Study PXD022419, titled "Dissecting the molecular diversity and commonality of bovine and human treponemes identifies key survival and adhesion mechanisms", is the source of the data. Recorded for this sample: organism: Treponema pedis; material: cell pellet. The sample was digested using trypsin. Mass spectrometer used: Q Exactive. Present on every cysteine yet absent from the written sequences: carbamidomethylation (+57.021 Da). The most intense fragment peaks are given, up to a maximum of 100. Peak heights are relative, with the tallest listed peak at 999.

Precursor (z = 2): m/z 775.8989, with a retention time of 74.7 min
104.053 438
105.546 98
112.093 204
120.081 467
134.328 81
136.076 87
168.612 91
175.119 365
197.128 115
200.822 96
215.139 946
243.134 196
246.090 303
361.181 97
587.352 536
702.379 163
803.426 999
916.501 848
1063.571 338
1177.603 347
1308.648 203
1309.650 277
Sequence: EIMNFLTDIIGER - 0.99
Modifications: none
Chemical formula: C68H111N17O22S
Error: +1.4 ppm
Share of listed intensity explained: 89%
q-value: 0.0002
Peak assignments: 104.053 (imm M); 120.081 (imm F); 175.119 (y1); 215.139 (a2); 243.134 (b2); 246.090 (MN internal); 361.181 (y3); 587.352 (y5); 702.379 (y6); 803.426 (y7); 916.501 (y8); 1063.571 (y9); 1177.603 (y10); 1308.648 (y11); 1309.650 (y11 iso1)